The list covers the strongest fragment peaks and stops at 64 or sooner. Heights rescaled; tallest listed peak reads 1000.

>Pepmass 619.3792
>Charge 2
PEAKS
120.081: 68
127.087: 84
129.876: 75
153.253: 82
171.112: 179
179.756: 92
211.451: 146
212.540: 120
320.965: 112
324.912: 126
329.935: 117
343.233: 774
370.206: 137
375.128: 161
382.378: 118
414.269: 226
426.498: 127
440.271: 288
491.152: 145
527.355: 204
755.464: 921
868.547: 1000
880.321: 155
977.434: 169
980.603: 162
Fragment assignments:
- y3, 343.233
- y4, 414.269
- y5, 527.355
- y7, 755.464
- y8, 868.547
- b2, 171.112
- b4, 370.206
Putative peptide: LGAQLDILAPVK
Confidence: very strong
Explained intensity: 59%

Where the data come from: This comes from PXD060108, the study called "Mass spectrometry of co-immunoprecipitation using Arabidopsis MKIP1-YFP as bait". The biological material was derived from Arabidopsis thaliana. Proteolytic enzyme: trypsin. These spectra were measured on Q Exactive. The software merged each recognised isotope cluster into one peak at charge 1.